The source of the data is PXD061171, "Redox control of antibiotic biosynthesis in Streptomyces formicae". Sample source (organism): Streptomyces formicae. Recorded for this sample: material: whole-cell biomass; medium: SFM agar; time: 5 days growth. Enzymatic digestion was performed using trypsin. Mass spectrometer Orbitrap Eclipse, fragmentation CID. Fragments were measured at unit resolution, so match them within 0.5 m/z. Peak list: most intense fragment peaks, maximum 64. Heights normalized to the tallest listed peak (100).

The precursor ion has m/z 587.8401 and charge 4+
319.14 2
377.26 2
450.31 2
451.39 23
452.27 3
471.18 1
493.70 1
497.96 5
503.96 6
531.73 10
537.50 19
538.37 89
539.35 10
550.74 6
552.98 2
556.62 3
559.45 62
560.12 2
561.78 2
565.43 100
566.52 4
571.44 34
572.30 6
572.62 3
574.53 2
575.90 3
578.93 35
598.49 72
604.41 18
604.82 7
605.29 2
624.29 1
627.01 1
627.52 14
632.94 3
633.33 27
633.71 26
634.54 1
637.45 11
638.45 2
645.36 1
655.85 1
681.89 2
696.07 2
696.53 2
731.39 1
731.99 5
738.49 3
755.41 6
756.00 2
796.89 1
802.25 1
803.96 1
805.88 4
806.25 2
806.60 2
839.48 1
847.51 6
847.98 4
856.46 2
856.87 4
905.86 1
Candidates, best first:
1. (+304.21)-K(+304.21)AHENSSFTTVSK(+304.21): 99%
Modifications: a TMTpro tag on the N-terminus, a TMTpro tag on K1 and a TMTpro tag on K13
Molecular formula: C85[13C]21H173N21[15N]6O31
Calculated mass: 2347.3317 Da
Error: -0.2 ppm
Bond coverage: 7 of 12
Source protein: Putative lipoprotein (KY5_5078, A0A291QF03)
Taxon: Streptomyces formicae
Peak annotations:
319.14 2 ?
377.26 2 ?
450.31 2 ?
451.39 23 y1
452.27 3 y1 isotope
471.18 1 ?
493.70 1 ?
497.96 5 ?
503.96 6 ?
531.73 10 ?
537.50 19 y7(2+)
538.37 89 y2
539.35 10 y2 isotope
550.74 6 ?
552.98 2 ?
556.62 3 ?
559.45 62 ?
560.12 2 ?
561.78 2 ?
565.43 100 ?
566.52 4 ?
571.44 34 b10(3+)
572.30 6 ?
572.62 3 ?
574.53 2 ?
575.90 3 ?
578.93 35 ?
598.49 72 ?
604.41 18 b11(3+)
604.82 7 ?
605.29 2 ?
624.29 1 ?
627.01 1 ?
627.52 14 b12-H2O(3+)
632.94 3 ?
633.33 27 b12(3+)
633.71 26 ?
634.54 1 ?
637.45 11 y3
638.45 2 ?
645.36 1 ?
655.85 1 ?
681.89 2 b7(2+)
696.07 2 ?
696.53 2 ?
731.39 1 ?
731.99 5 ?
738.49 3 y4
755.41 6 b8(2+)
756.00 2 ?
796.89 1 ?
802.25 1 ?
803.96 1 ?
805.88 4 ?
806.25 2 ?
806.60 2 ?
839.48 1 ?
847.51 6 ?
847.98 4 ?
856.46 2 ?
856.87 4 ?
905.86 1 ?